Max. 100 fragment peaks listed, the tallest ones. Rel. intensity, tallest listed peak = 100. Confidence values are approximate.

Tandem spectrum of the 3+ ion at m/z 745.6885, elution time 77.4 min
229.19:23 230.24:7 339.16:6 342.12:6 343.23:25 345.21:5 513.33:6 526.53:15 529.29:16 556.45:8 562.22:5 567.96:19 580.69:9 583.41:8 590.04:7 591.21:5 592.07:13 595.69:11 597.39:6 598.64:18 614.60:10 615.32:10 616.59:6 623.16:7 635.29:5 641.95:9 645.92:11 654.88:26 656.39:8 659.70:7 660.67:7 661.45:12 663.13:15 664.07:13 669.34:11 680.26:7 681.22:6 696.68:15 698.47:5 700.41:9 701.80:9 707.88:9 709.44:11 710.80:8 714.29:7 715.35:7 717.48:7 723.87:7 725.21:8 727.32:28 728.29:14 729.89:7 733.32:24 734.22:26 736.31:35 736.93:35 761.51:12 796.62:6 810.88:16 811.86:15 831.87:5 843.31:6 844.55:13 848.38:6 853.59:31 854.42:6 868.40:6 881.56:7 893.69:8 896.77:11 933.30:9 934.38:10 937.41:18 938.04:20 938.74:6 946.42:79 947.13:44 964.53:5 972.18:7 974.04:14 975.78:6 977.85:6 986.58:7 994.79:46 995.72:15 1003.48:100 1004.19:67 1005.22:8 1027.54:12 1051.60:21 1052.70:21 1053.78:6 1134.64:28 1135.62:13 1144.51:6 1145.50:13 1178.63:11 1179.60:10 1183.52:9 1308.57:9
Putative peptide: AGKPTHVN(deam)VSVVMAEVDGTC(cam)Y (80%)
Observed mass: 2234.044 Da
Annotation: 947.13 (b19++); 229.19 (a3+); 598.64 (b18+++); 810.88 (b16++); 661.45 (b13++); 1027.54 (b20++); 761.51 (b15++); 595.69 (b12++); 615.32 (y5+); 714.29 (y6+); 1144.51 (y10+); 342.12 (y2+); 843.31 (y7+); 868.40 (b17++)

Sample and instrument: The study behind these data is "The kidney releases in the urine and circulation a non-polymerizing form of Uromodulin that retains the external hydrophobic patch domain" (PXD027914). The biological material was derived from Homo sapiens. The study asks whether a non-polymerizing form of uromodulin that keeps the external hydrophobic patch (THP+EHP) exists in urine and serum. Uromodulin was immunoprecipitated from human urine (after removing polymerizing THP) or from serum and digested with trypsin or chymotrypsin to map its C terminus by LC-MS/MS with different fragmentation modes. Experimental condition: method: Orbitrap Fusion Lumos, chymotrypsin digest, CID. The peptides come from proteins digested with chymotrypsin. Ion dissociation was performed by CID. Low-resolution MS/MS; allow 0.5 m/z on fragment masses.